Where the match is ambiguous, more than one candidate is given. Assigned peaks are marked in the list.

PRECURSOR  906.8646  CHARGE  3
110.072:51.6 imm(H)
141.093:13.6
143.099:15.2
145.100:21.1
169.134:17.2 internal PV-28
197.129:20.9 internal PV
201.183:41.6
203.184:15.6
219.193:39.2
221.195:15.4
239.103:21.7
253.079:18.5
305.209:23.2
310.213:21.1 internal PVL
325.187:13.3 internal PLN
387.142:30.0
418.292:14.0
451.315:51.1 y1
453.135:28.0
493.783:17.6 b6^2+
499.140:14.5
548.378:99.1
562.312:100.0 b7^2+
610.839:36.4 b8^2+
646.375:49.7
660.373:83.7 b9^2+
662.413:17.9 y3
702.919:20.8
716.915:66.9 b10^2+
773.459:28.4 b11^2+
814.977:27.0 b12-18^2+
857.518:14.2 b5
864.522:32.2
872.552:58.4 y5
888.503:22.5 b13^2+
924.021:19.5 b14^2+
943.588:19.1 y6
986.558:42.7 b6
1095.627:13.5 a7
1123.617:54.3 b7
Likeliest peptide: (+304.21)-RVAPEEHPVLLTEAPLNPK(+304.21) [secure]
PTMs: an iTRAQ 8-plex tag on the N-terminus and an iTRAQ 8-plex tag on K19
Formula: C109[13C]14H204N32[15N]2O34
Share of listed intensity explained: 61%
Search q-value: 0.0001
Precursor neutral mass: 2717.572 Da
Cleavage: one end was not made by the enzyme

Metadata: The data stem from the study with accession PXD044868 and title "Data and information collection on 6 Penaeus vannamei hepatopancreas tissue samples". Origin (species): Penaeus vannamei. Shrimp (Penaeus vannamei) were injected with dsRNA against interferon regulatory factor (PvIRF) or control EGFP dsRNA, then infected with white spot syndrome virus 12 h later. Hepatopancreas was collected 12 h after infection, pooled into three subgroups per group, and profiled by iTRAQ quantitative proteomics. The sample: material: hepatopancreas; treatment: white spot syndrome virus infection; time: 12 h post infection. The proteins were cleaved with trypsin. MS instrument: Q Exactive HF.